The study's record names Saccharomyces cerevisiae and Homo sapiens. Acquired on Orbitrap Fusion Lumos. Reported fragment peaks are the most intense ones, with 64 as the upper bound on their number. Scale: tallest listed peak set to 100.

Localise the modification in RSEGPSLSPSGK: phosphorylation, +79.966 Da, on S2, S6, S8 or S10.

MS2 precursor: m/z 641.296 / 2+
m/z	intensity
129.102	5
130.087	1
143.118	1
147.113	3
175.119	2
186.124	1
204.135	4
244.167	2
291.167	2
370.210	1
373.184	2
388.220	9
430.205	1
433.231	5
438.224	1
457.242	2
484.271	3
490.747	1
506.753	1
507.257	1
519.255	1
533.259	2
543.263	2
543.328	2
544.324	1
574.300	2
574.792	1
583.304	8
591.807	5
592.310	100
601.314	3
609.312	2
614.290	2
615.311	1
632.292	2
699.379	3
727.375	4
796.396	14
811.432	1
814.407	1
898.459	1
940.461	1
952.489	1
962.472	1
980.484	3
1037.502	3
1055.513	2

Site assignment: S8 (RSEGPSLS(ph)PSGK). With the modification on S8 there is a fit to b6 at 614.290 and b7 at 727.375; with it on S6 there is not. The fragment evidence, y3 at 291.167 and y4 at 388.220, agrees with S8 but not with S10. With the modification on S8 there is a fit to b3 at 373.184, b6 at 614.290 and b7 at 727.375; with it on S2 there is not.

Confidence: almost certain, 98%
Marked peaks:
147.113,y1
204.135,y2
291.167,y3
388.220,y4
373.184,b3
430.205,b4
614.290,b6
727.375,b7
129.102,y1-H2O
130.087,y1-NH3
186.124,y2-H2O
370.210,y4-H2O
457.242,y5-H3PO4
811.432,y9-H3PO4
796.396,b8-H3PO4
980.484,b10-H3PO4
490.747,b10-H3PO4++
1037.502,b11-H3PO4
519.255,b11-H3PO4++
699.379,a7
592.310,parent-H3PO4++
632.292,parent-H2O++